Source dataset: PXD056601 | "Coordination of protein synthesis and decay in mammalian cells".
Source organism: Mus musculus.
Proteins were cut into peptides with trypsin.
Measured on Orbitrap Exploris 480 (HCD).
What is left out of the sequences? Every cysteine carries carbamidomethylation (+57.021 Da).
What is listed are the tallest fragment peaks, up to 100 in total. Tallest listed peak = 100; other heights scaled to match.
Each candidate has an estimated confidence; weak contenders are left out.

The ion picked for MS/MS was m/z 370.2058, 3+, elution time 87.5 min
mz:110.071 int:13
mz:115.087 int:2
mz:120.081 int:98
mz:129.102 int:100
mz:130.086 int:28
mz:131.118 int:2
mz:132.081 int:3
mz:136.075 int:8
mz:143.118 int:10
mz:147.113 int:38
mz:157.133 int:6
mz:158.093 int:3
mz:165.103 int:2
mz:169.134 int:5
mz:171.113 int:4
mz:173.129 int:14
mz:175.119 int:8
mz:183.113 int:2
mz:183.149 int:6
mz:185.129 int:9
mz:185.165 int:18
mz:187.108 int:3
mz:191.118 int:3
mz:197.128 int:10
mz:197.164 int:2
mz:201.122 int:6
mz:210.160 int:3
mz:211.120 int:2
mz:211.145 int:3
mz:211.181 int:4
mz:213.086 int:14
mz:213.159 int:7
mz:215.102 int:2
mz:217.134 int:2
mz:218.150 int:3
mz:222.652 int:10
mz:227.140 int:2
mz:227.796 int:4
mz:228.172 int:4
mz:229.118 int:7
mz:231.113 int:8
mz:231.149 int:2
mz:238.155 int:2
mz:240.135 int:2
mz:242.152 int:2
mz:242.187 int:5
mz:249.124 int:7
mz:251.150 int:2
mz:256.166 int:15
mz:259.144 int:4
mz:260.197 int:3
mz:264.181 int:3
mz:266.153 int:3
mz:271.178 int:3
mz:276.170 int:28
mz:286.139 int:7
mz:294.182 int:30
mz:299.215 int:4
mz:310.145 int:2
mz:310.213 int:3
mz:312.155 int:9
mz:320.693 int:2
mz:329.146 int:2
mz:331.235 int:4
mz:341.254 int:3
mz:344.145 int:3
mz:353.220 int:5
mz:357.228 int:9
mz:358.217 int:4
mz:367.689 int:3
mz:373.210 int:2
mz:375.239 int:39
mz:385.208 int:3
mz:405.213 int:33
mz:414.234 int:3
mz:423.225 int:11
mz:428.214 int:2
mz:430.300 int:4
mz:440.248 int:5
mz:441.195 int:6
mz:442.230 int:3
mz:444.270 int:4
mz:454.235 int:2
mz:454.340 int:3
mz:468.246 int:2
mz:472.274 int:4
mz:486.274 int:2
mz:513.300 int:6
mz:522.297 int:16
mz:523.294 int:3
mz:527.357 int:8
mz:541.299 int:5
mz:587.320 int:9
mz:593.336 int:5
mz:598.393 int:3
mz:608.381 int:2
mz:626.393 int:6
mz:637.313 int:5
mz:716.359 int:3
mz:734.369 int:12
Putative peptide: FKVPDVQ(+0.98)FK
Confidence: 99%
Mods: deamidation on Q7
Chemical formula: C54H81N11O14
Matched intensity: 58%
Backbone bonds with an ion: 7 of 8
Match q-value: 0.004
Protein: AHNAK nucleoprotein (Ahnak, E9Q616)
Protein's organism: Mus musculus
Measured neutral mass: 1107.596 Da
Peak annotations:
120.081	F immonium
129.102	y1-18
130.086	y1-17
147.113	y1
259.144	b2-17
276.170	b2
294.182	y2
312.155	int. VPD
344.145	int. DVQ(+0.98)
357.228	b3-18
358.217	b3-17
367.689	y6(2+)
375.239	b3
405.213	y3-18
423.225	y3
440.248	int. KVPD
441.195	int. PDVQ(+0.98)
472.274	y8-18(2+)
522.297	y4
587.320	b5
637.313	y5
716.359	y6-18
734.369	y6